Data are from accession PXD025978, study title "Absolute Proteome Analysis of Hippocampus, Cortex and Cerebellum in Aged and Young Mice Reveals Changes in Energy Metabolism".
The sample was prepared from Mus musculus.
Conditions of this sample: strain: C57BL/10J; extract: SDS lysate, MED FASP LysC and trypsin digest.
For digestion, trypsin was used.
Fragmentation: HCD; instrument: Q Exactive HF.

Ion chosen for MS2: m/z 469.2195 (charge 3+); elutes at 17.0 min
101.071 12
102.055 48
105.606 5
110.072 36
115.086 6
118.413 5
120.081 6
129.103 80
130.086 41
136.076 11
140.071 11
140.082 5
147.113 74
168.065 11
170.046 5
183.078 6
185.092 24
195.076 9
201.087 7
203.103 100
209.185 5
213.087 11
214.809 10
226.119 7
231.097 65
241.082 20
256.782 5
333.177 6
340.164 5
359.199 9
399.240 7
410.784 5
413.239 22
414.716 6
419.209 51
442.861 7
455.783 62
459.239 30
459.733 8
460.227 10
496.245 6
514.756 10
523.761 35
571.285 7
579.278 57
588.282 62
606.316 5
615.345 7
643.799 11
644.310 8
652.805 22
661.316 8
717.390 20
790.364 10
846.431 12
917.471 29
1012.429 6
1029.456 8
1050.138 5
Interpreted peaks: 147.113 y(1) | 333.177 y(3) | 717.390 y(6) | 359.199 y(6)^2+ | 846.431 y(7) | 917.471 y(8) | 459.239 y(8)^2+ | 523.761 y(9)^2+ | 588.282 y(10)^2+ | 652.805 y(11)^2+ | 231.097 b(2) | 129.103 y(1)-H2O | 130.086 y(1)-NH3 | 414.716 y(7)-H2O^2+ | 514.756 y(9)-H2O^2+ | 579.278 y(10)-H2O^2+ | 643.799 y(11)-H2O^2+ | 213.087 b(2)-H2O | 203.103 a(2) | 183.078 int EA-H2O | 201.087 int EA | 102.055 immonium E
Proposed peptide: TEEEAEVREGEK, probability 99%
Modifications: none | Chemical formula: C56H92N16O26 | Precursor mass error: -0.1 ppm | Explained intensity: 63% | Residues whose order the peaks leave open: V7-E9, G10-E11